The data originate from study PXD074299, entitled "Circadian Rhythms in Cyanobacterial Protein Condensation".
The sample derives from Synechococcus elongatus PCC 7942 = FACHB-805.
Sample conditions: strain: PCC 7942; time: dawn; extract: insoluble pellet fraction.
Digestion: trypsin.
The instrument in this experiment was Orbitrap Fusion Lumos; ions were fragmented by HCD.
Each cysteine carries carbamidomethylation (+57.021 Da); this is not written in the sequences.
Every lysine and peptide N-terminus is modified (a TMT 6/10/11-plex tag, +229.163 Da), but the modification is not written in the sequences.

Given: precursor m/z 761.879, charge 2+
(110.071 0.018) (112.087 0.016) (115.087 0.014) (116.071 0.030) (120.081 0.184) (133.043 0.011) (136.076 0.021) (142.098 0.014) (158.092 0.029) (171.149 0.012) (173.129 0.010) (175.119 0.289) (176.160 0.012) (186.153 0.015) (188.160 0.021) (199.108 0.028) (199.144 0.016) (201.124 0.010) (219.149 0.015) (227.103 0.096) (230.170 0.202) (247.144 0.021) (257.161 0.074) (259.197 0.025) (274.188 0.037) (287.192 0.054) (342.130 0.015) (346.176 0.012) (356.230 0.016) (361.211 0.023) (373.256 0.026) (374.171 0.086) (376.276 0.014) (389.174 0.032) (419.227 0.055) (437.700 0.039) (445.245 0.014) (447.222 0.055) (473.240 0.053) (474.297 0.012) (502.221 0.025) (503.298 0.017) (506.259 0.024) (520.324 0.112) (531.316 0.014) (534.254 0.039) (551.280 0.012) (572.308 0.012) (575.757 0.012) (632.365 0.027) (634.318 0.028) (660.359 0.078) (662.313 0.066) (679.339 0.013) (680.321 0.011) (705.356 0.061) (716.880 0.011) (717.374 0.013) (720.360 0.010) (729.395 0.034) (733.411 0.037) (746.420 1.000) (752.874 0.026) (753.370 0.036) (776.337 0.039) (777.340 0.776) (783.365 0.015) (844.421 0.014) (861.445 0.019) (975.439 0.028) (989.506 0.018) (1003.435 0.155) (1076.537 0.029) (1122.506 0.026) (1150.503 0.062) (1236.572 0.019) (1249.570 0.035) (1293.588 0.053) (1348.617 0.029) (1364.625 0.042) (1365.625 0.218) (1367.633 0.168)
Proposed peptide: GCSQDPEFVVR (prob. 0.99)
Chemical formula: C62[13C]4H104N17[15N]O21S | Explained intensity: 77% | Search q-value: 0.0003
Assigned peaks: 112.09 imm. R-NH3, 120.08 imm. F, 133.04 imm. C(cam), 158.09 y1-NH3, 171.15 internal VV-CO, 175.12 y1, 199.11 internal PE-CO, 199.14 internal VV, 219.15 internal FV-CO, 227.10 internal PE, 230.17 tag ion, 247.14 internal FV, 257.16 y2-NH3, 259.20 a1, 274.19 y2, 287.19 b1, 342.13 internal DPE, 356.23 y3-NH3, 373.26 y3, 374.17 internal PEF, 419.23 a2, 447.22 b2, 473.24 internal PEFV, 503.30 y4-NH3, 506.26 a3, 520.32 y4, 534.25 b3, 572.31 internal PEFVV, 634.32 a4, 662.31 b4, 729.40 y6-NH3, 746.42 y6, 752.87 precursor-H2O(2+), 753.37 precursor-NH3(2+), 777.34 b5, 844.42 y7-NH3, 861.45 y7, 975.44 a7, 989.51 y8, 1003.44 b7, 1076.54 y9, 1122.51 a8, 1150.50 b8, 1236.57 y10, 1249.57 b9